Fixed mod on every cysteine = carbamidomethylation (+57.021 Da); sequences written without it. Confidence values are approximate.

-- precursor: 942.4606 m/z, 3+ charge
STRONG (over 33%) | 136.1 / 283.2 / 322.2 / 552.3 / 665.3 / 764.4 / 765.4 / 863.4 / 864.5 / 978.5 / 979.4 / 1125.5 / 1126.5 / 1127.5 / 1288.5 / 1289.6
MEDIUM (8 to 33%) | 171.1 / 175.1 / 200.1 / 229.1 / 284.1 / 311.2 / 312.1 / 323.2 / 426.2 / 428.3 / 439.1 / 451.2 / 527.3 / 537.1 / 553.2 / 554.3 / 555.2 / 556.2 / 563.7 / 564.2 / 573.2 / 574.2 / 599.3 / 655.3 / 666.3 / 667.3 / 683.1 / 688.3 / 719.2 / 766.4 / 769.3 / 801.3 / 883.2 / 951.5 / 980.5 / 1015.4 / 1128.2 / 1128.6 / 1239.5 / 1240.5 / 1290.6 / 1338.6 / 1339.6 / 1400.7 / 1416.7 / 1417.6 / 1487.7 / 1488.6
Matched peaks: y1 at 175.1 | y2 at 322.2 | y3 at 451.2 | y4 at 552.3 | y5 at 665.3 | y6 at 764.4 | y7 at 863.4 | y8 at 978.5 | y9 at 1125.5 | y10 at 1288.5 | y11 at 1416.7 | y12 at 1487.7 | b2 at 311.2 | b3 at 439.1 | b5 at 683.1 | b7 at 883.2 | b9 at 1126.5 | b9 2+ at 564.2 | b10 at 1239.5 | b11 at 1338.6 | b13 2+ at 769.3 | b4-NH3 at 537.1 | a2 at 283.2 | imm(Y) at 136.1 | y4 13C at 553.2 | y5 13C at 666.3 | y6 13C at 765.4 | y8 13C at 979.4 | b9 13C at 1127.5 | b10 13C at 1240.5 | b11 13C at 1339.6 | y11 13C at 1417.6
What it could be:
1) YFQDEEAKDIVAQYFDVVLTEFR | very strong
Mods: none | Elemental formula: C131H189N29O41 | Precursor mass error: +0.1 ppm | Share of listed intensity explained: 69% | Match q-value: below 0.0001 | Observed mass: 2824.360 Da | Order not shown by the fragments: Y1-F2, D4-E5, E6-A7, K8-D9

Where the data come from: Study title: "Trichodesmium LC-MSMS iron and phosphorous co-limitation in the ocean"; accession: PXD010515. Source species: Trichodesmium erythraeum IMS101. Sample conditions: strain: IMS101. The proteins were cleaved with trypsin. What were the spectra measured on? Orbitrap Fusion. Fragments were measured at unit resolution, so match them within 0.5 m/z.